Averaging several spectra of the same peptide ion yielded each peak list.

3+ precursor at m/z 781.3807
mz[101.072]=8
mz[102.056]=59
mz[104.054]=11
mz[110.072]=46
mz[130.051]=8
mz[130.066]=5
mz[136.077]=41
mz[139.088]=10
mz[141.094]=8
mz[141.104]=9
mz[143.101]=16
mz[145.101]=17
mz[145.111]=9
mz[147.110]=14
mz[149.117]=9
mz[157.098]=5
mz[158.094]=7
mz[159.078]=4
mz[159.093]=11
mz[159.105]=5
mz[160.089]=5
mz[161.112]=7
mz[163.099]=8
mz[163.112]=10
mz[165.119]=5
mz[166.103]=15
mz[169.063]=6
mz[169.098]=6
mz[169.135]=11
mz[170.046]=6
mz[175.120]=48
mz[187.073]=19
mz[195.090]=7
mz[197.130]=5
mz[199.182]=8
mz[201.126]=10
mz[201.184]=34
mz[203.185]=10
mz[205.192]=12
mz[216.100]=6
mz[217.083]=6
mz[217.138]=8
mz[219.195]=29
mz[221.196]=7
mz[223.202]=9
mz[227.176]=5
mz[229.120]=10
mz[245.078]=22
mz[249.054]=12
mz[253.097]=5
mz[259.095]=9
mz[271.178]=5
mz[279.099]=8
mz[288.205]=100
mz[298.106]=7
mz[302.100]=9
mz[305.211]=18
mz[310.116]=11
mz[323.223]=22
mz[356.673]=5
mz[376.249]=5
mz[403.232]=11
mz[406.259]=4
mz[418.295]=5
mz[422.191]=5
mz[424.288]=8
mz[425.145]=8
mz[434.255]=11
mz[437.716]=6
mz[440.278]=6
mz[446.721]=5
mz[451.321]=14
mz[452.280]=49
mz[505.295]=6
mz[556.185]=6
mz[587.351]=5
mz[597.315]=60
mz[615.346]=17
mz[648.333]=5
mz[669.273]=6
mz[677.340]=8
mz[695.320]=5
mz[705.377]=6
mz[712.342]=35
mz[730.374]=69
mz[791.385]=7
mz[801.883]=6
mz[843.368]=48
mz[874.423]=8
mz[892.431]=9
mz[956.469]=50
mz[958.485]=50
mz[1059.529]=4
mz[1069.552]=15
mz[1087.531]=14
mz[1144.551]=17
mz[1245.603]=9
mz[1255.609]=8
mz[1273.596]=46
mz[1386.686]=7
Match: [+304.2054]-FYDIDEGEILMDGHDLR
Reliability: 99%
Could also be: none found
Chemical formula: C96[13C]7H156N25[15N]O34S | Intensity explained: 64% | Cleavages seen: 14 of 16 | Protein match: ATP-dependent lipid A-core flippase (msbA, P60752) | Taxon: Escherichia coli
Matched peaks: 102.056 (imm(E)); 104.054 (imm(M)); 110.072 (imm(H)); 136.077 (imm(Y)); 158.094 (y1-NH3+); 159.078 (EG-CO internal); 169.063 (EG-H2O internal); 175.120 (y1+); 187.073 (EG internal); 195.090 (GH internal); 199.182 (IL-CO internal); 201.126 (DI-CO internal); 217.083 (DE-CO internal); 227.176 (IL internal); 229.120 (DI internal); 245.078 (DE internal); 253.097 (HD internal); 271.178 (y2-NH3+); 279.099 (YD internal); 288.205 (y2+); 302.100 (DEG internal); 305.211 (tag ion); 310.116 (DGH internal); 356.673 (y6++); 403.232 (y3+); 422.191 (y7++); 424.288 (a1+); 425.145 (DGHD internal); 452.280 (b1+); 587.351 (a2+); 597.315 (y5+); 615.346 (b2+); 695.320 (y6-NH3+); 712.342 (y6+); 730.374 (b3+); 956.469 (y8+); 958.485 (b5+); 1059.529 (a6+); 1069.552 (y9+); 1087.531 (b6+); 1144.551 (b7+); 1245.603 (a8+); 1255.609 (y11+); 1273.596 (b8+); 1386.686 (b9+)

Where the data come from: The sample was taken from Escherichia coli. Fragmentation = HCD.